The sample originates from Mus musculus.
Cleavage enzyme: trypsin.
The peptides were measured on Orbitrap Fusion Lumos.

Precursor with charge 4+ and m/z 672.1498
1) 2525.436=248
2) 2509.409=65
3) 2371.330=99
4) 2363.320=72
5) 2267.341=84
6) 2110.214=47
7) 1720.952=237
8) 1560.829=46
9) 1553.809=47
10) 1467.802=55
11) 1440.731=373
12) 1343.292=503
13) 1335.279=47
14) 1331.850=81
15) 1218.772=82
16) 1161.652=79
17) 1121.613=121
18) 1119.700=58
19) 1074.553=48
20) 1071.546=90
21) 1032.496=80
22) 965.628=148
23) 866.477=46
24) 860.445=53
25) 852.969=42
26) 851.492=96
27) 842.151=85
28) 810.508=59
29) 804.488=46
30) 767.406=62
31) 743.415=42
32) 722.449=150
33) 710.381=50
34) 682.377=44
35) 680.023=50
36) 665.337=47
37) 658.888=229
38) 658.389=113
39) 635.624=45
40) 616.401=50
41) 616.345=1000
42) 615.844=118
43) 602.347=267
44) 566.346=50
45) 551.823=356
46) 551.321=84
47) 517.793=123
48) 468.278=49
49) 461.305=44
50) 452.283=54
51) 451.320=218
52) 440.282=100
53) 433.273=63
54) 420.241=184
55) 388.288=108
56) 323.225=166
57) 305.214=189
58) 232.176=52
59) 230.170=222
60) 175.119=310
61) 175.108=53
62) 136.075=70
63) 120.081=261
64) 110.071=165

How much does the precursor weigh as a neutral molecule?
Neutral mass: 2684.570 Da; formula: (m/z − 1.00728) × 4.

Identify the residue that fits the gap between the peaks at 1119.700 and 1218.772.
The interval measures 99.072 and matches valine (V), residue mass 99.068.

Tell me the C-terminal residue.
That is arginine (R).

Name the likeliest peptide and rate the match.
(+304.21)-DLK(+304.21)PGVLFQELDK(+304.21)DR
Match probability: 99%
Lower-ranked matches: nothing close

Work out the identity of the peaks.
imm(F)	120.081
y1	175.119
tag ion	305.214
b1	420.241
y3	722.449
b3	965.628
b5	1119.700
b6	1218.772
b7	1331.850
p^2+	1343.292
y9	1467.802
y12	1720.952

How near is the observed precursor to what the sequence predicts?
The deviation from the calculated m/z of 672.1493 is +0.7 ppm.

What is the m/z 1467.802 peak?
The peak at m/z 1467.802 is assigned to y9, which represents the last 9 residues (LFQELDKDR), charge 1+.

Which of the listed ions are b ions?
b1, b3, b5, b6 and b7.